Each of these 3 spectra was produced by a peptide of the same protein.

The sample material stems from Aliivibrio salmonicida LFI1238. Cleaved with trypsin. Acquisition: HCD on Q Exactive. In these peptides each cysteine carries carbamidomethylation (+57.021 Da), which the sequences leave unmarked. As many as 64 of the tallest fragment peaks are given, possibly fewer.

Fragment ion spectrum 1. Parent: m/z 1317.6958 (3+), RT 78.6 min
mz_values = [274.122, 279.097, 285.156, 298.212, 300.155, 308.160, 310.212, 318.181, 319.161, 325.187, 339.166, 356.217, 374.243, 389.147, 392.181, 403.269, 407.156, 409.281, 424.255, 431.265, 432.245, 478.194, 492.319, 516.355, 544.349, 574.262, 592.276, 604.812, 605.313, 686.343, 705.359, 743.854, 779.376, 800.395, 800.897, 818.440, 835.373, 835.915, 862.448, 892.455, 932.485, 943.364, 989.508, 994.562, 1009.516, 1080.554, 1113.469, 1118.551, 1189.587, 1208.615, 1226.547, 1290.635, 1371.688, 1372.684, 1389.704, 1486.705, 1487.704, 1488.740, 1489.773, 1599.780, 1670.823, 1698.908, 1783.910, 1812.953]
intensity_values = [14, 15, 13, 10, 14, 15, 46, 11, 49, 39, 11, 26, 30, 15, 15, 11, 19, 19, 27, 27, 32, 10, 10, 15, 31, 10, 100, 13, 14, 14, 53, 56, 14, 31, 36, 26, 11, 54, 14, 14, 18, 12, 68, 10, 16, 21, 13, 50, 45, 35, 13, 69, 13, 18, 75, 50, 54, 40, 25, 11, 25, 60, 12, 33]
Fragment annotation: 274.122 [int(LC)], 279.097 [int(YD)], 285.156 [int(LGN)], 298.212 [int(LAL)], 300.155 [int(DLA)], 310.212 [int(PLV)], 318.181 [int(FLG)], 319.161 [y3], 325.187 [int(INP)], 356.217 [int(LLE)], 374.243 [b3], 389.147 [int(CLD)], 392.181 [int(YDL)], 403.269 [a4], 407.156 [int(QYD)], 409.281 [int(PLVV)], 424.255 [int(NPLV)], 431.265 [b4], 432.245 [y4], 478.194 [int(AQYD)], 516.355 [a5], 544.349 [b5], 574.262 [y5-H2O], 592.276 [y5], 686.343 [y13-H2O++], 705.359 [y6], 818.440 [y7], 862.448 [b8], 932.485 [y8], 989.508 [y9], 1009.516 [b9], 1080.554 [b10], 1118.551 [y10], 1189.587 [y11], 1208.615 [b11], 1290.635 [y12], 1371.688 [b12], 1372.684 [y13-NH3], 1389.704 [y13], 1486.705 [b13], 1487.704 [b13 M+1], 1599.780 [b14], 1670.823 [b15], 1698.908 [y16], 1783.910 [b16], 1812.953 [y17]
Proposed peptide: IFLGLGNM(ox)FAQYDLALLEINPLVVTAEGNLLCLDGK
Confidence: 0.99

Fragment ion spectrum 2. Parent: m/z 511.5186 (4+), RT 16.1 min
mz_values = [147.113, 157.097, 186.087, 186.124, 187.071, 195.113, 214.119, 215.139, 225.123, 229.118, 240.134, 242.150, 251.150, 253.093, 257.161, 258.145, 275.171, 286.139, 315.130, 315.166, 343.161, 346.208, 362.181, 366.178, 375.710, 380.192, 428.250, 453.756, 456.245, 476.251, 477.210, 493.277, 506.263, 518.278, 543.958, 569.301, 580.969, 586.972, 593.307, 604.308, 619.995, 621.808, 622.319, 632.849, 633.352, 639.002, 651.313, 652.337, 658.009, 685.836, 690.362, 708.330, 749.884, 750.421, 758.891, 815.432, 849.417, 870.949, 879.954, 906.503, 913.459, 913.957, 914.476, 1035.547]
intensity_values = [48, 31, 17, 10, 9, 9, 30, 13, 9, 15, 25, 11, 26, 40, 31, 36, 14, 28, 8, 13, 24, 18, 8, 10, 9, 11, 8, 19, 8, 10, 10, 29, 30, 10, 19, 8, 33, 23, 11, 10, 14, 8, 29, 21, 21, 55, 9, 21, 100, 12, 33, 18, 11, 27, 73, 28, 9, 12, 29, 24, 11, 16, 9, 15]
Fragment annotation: 147.113 [y1], 157.097 [int(GV)], 186.087 [b3], 187.071 [int(EG)], 214.119 [int(GGV)], 229.118 [int(VE)], 251.150 [int(LH)], 253.093 [int(HD)], 257.161 [y2-H2O], 258.145 [y2-NH3], 275.171 [y2], 286.139 [int(GVE)], 315.166 [int(KEG)], 343.161 [int(GGVE)], 346.208 [y3], 362.181 [int(ELH-H2O)], 366.178 [int(LHD)], 375.710 [y6++], 380.192 [int(ELH)], 453.756 [y8++], 476.251 [y4-NH3], 493.277 [y4], 506.263 [y13+++], 518.278 [y9++], 543.958 [y14+++], 586.972 [y15+++], 604.308 [y5-H2O], 619.995 [y16+++], 622.319 [y5], 632.849 [y11++], 633.352 [y11++ M+1], 639.002 [y17+++], 658.009 [y18+++], 690.362 [y12++], 749.884 [y13-H2O++], 750.421 [y6], 758.891 [y13++], 815.432 [y14++], 870.949 [y15-H2O++], 879.954 [y15++], 906.503 [y8], 1035.547 [y9]
Proposed peptide: AGGVELHDTKEGVKEFAQK
Confidence: 0.99

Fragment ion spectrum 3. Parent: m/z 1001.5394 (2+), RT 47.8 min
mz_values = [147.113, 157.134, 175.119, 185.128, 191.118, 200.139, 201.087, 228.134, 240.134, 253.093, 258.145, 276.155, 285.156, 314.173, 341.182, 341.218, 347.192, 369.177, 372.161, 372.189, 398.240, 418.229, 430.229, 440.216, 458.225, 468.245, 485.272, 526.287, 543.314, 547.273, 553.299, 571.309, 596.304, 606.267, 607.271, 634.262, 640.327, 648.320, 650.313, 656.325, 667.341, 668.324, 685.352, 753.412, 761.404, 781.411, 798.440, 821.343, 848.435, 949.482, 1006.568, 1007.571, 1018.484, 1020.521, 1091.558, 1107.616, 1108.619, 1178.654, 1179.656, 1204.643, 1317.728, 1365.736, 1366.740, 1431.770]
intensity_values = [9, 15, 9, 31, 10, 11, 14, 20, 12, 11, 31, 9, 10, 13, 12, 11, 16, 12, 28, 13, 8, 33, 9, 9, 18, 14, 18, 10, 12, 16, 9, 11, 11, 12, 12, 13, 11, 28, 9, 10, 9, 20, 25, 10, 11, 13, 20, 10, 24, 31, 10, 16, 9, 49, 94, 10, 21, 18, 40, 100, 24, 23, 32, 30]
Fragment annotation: 147.113 [y1], 157.134 [a2], 185.128 [b2], 200.139 [int(LN-CO)], 201.087 [int(AE)], 228.134 [int(LN)], 258.145 [y2-H2O], 276.155 [y2], 285.156 [int(GLN)], 314.173 [b3], 341.218 [int(LNI)], 347.192 [y3], 372.189 [int(SGLN)], 398.240 [int(GLNI)], 418.229 [y4], 430.229 [a5], 440.216 [b5-H2O], 458.225 [b5], 543.314 [a6], 547.273 [y5], 553.299 [b6-H2O], 571.309 [b6], 648.320 [y6], 667.341 [b7-H2O], 668.324 [b7-NH3], 685.352 [b7], 761.404 [y7], 781.411 [b8-NH3], 798.440 [b8], 848.435 [y8], 949.482 [y9], 1020.521 [y10], 1091.558 [y11], 1204.643 [y12], 1317.728 [y13], 1431.770 [y14]
Proposed peptide: LAESGLNIIAATSLTEAAEK
Confidence: 0.99

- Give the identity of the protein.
  Succinate--CoA ligase [ADP-forming] subunit beta (sucC, B6EHV6).

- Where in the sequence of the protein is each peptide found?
  AGGVELHDTKEGVKEFAQK (57-75), IFLGLGNMFAQYDLALLEINPLVVTAEGNLLCLDGK (180-215), LAESGLNIIAATSLTEAAEK (361-380).

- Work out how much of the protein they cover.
  Coverage = 75/388 residues = 19%.